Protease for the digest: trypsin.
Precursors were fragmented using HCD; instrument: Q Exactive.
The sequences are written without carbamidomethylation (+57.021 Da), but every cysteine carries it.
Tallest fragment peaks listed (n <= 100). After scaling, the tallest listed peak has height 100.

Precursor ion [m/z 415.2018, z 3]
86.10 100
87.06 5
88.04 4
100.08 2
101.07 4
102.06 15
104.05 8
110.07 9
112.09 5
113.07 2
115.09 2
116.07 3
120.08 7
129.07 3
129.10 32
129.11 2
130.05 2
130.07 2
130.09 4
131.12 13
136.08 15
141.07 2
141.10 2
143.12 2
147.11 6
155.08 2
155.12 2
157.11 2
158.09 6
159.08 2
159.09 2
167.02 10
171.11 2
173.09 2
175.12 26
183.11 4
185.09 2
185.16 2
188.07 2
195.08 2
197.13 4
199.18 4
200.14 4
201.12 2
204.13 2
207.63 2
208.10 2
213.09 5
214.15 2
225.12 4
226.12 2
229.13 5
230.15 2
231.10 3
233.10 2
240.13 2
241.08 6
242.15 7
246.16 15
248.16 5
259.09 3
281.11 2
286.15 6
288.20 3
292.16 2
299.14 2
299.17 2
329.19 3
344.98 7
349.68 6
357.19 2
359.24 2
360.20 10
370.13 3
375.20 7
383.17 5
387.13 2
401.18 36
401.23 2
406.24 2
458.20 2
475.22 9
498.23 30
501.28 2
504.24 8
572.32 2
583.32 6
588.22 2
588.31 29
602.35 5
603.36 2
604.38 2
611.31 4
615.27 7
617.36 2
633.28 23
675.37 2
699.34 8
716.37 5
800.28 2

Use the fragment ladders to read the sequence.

The 3+ precursor at m/z 415.2018 corresponds to a neutral mass of 1242.584 Da.

y ions: C-terminus first, starting mass water plus a proton (19.018):
y1 175.12: +156.10 = R
y2 246.16: +71.04 = A
y3 375.20: +129.04 = E
y4 504.24: +129.04 = E
y5 633.28: +129.04 = E
Final y -> MH+: 610.31 = a gap, left open

From a start of one proton (1.007), the b ions read from the N-terminal end:
b2 286.15: +285.14 = maybe E + R, or V + W; order not shown
b3 401.18: +115.03 = D
b4 498.23: +97.05 = P
b5 611.31: +113.08 = L/I

From these steps alone: <285.14>DPLEEEAR. Mass does not tell L from I, so L stands for either.

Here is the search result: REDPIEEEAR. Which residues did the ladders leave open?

RE accounts for the 285.14 gap (calc. 285.144).
Peptide mass: 1242.584 Da (calculated).

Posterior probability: 0.99
Assignments:
86.10,imm L/I
401.18,b3
498.23,b4
175.12,y1
633.28,y5
102.06,imm E
246.16,y2
504.24,y4
615.27,y5-18
375.20,y3
158.09,y1-17
583.32,a5
286.15,b2
241.08,int. EE-18
112.09,imm R-17
213.09,int. DP
383.17,b3-18
229.13,y2-17
611.31,b5
88.04,imm D
259.09,int. EE
231.10,int. EE-28
185.09,int. DP-28
157.11,y1-18
357.19,y3-18
129.11,a1